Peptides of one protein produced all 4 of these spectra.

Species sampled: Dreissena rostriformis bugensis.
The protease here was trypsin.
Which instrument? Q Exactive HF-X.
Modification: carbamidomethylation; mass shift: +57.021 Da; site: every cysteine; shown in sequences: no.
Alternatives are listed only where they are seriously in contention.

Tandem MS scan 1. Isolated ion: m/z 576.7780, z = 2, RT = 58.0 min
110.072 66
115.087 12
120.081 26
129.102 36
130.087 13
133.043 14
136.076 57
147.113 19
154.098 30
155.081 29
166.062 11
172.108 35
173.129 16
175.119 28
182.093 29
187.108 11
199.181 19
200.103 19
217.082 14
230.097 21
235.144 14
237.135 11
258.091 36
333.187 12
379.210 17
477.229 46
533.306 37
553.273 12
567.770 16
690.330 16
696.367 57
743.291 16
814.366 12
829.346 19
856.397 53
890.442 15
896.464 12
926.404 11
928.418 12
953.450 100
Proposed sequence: QAPCYSLTGR 0.99
Identified fragments:
133.043	immonium C(cam)
136.076	immonium Y
172.108	a2
175.119	y1
182.093	b2-H2O
200.103	b2
230.097	internal PC-CO
258.091	internal PC
333.187	y3
477.229	y8²⁺
533.306	y5
567.770	precursor-H2O²⁺
696.367	y6
856.397	y7
953.450	y8

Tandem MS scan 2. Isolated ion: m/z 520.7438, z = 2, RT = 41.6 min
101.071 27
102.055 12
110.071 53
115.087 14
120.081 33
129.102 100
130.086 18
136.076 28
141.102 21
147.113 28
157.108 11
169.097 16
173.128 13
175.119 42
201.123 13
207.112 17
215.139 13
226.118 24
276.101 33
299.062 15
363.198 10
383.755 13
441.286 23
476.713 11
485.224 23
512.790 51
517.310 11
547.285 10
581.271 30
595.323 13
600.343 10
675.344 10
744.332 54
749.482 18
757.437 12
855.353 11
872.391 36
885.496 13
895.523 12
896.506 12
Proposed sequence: APQYSMTSR 0.99
Identified fragments:
101.071	immonium Q
136.076	immonium Y
141.102	a2
157.108	y1-H2O
169.097	b2
175.119	y1
363.198	y3
476.713	y8-NH3²⁺
485.224	y8²⁺
581.271	y5
744.332	y6
872.391	y7

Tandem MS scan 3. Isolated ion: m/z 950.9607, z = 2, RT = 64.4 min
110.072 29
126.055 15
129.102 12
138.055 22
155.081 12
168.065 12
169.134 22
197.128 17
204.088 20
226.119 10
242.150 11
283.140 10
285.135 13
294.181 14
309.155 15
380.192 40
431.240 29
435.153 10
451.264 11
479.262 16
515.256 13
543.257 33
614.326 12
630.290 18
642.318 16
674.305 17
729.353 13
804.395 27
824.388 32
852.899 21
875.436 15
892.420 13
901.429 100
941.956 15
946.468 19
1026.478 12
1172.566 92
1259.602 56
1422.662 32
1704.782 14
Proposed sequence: VPGPGAYSPEAAGQSTHFK 0.99
Identified fragments:
110.072	immonium H
129.102	y1-H2O
155.081	internal PG
169.134	a2
197.128	b2
226.119	internal PGA
283.140	internal GPGA
285.135	internal HF
294.181	y2
309.155	internal PGPG
380.192	internal PGPGA
431.240	y3
451.264	a6
479.262	b6
515.256	y4-NH3
543.257	internal PGPGAY
614.326	a7
642.318	b7
729.353	b8
804.395	y7
824.388	y16²⁺
852.899	y17²⁺
875.436	y8
892.420	y18-H2O²⁺
901.429	y18²⁺
941.956	precursor-H2O²⁺
946.468	y9
1026.478	b11
1172.566	y11
1259.602	y12
1422.662	y13
1704.782	y17

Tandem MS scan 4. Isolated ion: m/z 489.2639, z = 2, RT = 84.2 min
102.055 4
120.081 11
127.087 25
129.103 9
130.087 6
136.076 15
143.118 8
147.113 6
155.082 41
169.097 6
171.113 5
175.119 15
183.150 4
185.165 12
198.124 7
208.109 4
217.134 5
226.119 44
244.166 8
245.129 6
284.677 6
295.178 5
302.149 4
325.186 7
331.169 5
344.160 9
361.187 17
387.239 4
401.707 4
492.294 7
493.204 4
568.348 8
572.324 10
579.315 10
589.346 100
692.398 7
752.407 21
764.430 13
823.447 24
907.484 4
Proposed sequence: GPAYPFGIR 0.99
Identified fragments:
120.081	immonium F
127.087	a2
136.076	immonium Y
143.118	internal GI-CO
155.082	b2
169.097	internal PA
171.113	internal GI
175.119	y1
198.124	a3
208.109	b3-H2O
217.134	internal PF-CO
226.119	b3
245.129	internal PF
295.178	y5²⁺
302.149	internal PFG
492.294	y4
572.324	y5-NH3
589.346	y5
752.407	y6
823.447	y7

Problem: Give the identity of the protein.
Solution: Outer dense fiber protein 3 (DPMN_052261, A0A9D4CL53, Dreissena polymorpha).

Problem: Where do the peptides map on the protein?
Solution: GPAYPFGIR (43-51), VPGPGAYSPEAAGQSTHFK (96-114), QAPCYSLTGR (154-163), APQYSMTSR (194-202).

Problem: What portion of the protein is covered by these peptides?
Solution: 47 of 252 residues covered (19%).